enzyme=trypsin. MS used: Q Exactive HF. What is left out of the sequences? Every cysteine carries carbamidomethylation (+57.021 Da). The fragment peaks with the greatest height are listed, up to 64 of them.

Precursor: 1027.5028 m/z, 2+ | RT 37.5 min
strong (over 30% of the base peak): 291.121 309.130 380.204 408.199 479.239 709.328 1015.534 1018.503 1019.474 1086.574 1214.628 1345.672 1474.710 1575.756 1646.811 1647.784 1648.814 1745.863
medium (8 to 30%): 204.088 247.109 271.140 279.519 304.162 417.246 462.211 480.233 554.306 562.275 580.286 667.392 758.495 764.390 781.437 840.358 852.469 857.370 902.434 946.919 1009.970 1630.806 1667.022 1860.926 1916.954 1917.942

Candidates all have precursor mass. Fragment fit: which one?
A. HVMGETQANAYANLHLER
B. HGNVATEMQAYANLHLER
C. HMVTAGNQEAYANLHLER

Which one? B, HGNVATEMQAYANLHLER.

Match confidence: secure
Assigned peaks:
1646.811	y14
408.199	b4
1575.756	y13
1345.672	y11
1086.574	y9
291.121	b3-H2O
309.130	b3
479.239	b5
1015.534	y8
1214.628	y10
1018.503	precursor-H2O++
380.204	a4
1474.710	y12
1745.863	y15
709.328	b7
554.306	y4
852.469	y7
1917.942	y17 M+1
781.437	y6
417.246	y3
1916.954	y17
304.162	y2
667.392	y5
840.358	b8
562.275	b6-H2O
271.140	int GNV
580.286	b6
462.211	b5-NH3